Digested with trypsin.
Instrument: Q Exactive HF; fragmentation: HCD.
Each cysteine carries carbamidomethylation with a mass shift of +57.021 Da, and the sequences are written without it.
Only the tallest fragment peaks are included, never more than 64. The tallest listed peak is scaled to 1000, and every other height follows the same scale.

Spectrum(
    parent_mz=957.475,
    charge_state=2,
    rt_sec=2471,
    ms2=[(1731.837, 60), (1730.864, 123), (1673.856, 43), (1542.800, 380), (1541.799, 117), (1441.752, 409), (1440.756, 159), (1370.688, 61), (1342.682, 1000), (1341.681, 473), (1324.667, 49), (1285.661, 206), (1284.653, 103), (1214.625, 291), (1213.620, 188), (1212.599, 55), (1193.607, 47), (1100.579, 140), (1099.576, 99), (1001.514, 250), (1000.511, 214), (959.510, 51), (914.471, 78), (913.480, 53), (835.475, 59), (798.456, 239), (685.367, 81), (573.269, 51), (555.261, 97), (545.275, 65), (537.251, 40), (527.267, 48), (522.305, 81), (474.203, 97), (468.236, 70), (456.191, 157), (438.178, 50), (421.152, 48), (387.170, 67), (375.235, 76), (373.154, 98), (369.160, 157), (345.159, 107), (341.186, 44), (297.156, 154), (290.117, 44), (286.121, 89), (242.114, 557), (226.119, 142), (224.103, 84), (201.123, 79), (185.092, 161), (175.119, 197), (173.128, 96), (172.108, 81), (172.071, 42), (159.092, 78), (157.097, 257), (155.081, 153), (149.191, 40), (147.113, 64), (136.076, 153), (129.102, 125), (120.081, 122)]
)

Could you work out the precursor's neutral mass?
1912.935 Da. Working: subtract the proton mass 1.00728 from the m/z, then multiply by 2.

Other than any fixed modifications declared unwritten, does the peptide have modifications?
No modifications to list.

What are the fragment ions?
175.119: y1 | 375.235: y3 | 522.305: y4 | 685.367: y5 | 798.456: y6 | 913.480: y7 | 1000.511: y8 | 1099.576: y9 | 1213.620: y10 | 1284.653: y11 | 1341.681: y12 | 1440.756: y13 | 1541.799: y14 | 185.092: b2 | 242.114: b3 | 373.154: b4 | 474.203: b5 | 573.269: b6 | 224.103: b3-H2O | 456.191: b5-H2O | 555.261: b6-H2O | 157.097: a2 | 345.159: a4 | 545.275: a6 | 155.081: int(PG) | 173.128: int(TV-CO) | 201.123: int(TV) | 286.121: int(PGM) | 290.117: int(GMT) | 387.170: int(PGMT) | 120.081: Imm-F | 136.076: Imm-Y | 1001.514: y8 13C

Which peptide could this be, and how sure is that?
  SPGMTVGANVSDLYFSLR | 99%

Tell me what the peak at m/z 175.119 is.
The m/z 175.119 peak is y1, meaning the last residue (R), charge 1+.

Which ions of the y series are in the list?
y1, y3, y4, y5, y6, y7, y8, y9, y10, y11, y12, y13 and y14.

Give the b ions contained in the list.
b2, b3, b4, b5 and b6.